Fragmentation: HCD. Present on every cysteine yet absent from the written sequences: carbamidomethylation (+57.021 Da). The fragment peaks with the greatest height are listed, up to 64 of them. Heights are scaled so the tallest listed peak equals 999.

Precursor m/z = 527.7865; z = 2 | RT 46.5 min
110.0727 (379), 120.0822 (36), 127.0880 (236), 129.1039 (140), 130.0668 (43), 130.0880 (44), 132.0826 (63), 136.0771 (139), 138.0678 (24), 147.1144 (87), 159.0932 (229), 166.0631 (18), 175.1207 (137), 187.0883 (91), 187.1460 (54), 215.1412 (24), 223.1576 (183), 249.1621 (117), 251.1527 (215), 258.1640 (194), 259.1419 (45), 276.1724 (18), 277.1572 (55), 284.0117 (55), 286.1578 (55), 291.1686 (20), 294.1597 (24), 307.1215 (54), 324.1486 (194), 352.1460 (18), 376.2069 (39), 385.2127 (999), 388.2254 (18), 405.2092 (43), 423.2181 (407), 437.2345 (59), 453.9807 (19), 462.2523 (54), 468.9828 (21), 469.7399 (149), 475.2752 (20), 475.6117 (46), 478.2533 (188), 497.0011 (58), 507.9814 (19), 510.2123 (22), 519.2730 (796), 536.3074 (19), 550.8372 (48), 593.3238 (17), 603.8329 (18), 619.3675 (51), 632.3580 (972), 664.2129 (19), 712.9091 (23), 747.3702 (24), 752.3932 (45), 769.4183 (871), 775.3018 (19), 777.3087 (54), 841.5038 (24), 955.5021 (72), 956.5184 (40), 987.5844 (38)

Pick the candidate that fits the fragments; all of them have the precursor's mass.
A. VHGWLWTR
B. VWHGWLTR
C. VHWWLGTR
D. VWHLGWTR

Candidate D.

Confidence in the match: confident, 99%
What each peak is: 175.1207 y1, 276.1724 y2, 462.2523 y3, 519.2730 y4, 632.3580 y5, 769.4183 y6, 385.2127 y6^2, 955.5021 y7, 478.2533 y7^2, 286.1578 b2, 423.2181 b3, 536.3074 b4, 593.3238 b5, 259.1419 y2-17, 752.3932 y6-17, 376.2069 y6-18^2, 469.7399 y7-17^2, 405.2092 b3-18, 258.1640 a2, 223.1576 internal-HL-28, 251.1527 internal-HL, 324.1486 internal-WH, 437.2345 internal-WHL, 110.0727 immonium H, 159.0932 immonium W